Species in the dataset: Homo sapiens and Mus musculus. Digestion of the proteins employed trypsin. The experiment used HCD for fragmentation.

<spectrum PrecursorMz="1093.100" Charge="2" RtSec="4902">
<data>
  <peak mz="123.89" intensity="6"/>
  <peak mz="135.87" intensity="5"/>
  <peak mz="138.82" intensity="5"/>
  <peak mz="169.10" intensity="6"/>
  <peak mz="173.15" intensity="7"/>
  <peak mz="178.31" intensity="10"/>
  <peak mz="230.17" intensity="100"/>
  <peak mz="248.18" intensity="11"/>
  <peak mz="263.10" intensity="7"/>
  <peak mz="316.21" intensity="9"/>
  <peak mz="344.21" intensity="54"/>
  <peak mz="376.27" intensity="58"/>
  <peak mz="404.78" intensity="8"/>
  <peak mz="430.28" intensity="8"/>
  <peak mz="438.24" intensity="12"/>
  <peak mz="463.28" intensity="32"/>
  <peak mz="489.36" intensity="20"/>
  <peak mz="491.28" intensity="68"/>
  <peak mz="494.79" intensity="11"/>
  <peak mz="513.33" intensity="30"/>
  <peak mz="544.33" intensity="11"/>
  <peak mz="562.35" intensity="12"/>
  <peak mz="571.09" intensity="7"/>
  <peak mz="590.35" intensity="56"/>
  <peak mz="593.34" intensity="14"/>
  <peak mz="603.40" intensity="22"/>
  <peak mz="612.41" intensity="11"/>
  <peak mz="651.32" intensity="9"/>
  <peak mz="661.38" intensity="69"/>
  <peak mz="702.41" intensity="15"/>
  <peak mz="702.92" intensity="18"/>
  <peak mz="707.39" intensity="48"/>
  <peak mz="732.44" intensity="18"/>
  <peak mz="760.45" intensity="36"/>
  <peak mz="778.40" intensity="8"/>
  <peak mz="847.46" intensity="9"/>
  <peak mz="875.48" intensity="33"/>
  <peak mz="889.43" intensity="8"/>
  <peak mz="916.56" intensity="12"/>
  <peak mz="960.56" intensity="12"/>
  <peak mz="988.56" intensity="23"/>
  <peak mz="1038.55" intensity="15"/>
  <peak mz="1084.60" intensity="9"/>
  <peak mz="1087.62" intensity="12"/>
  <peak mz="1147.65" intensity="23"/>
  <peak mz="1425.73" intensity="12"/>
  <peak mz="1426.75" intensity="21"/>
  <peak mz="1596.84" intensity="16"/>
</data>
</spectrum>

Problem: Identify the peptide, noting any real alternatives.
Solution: (+229.16)-NFVAVYDGSSAIENLK(+229.16) (99%)

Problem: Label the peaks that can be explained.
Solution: y1 +K(+229.16) (376.27), y2 +L (489.36), y3 +N (603.40), y4 +E (732.44), y6 +AI (916.56), y9 +GSS (1147.65), y11 +YD (1425.73), b1 +(+229.16)-N (344.21), b2 +F (491.28), b3 +V (590.35), b4 +A (661.38), b5 +V (760.45), b7 +YD (1038.55), a1 (316.21), a2 (463.28), a3 (562.35), cleaved tag (230.17)

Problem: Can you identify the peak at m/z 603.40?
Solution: What appears at m/z 603.40 is y3, namely the last 3 residues (NLK), charge 1+.

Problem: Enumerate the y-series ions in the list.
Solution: y1, y2, y3, y4, y6, y9 and y11.

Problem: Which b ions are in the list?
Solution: b1, b2, b3, b4, b5 and b7.